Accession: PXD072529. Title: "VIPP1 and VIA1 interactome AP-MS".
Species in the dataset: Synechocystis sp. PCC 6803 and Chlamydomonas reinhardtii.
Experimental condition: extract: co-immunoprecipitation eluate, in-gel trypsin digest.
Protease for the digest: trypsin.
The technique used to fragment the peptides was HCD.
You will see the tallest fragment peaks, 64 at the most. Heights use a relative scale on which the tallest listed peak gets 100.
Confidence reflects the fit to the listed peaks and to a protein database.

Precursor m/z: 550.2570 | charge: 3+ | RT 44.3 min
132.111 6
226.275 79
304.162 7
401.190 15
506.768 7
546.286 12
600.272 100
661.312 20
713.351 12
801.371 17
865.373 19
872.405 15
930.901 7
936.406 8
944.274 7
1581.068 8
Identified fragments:
y_2+ 304.16
y_4+ 546.29
b_5+ 600.27
y_5+ 661.31
b_6+ 713.35
y_7-CH4SO+ 801.37
y_7+ 865.37
y_8-CH4SO+ 872.41
y_8+ 936.41
Proposed peptide: RVDNDIAGM[Oxidation]DLEER
Match confidence: 90%
Other candidates: none close
PTMs: oxidation on M9
Chemical formula: C65H109N21O27S
Calculated mass: 1647.7522 Da
Precursor mass error: -1.9 ppm
Matched intensity: 62%
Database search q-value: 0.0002
Protein: Rubisco LSMT substrate-binding domain-containing protein (CHLRE_09g388500v5, A0A2K3DDP1)
Measured neutral mass: 1647.749 Da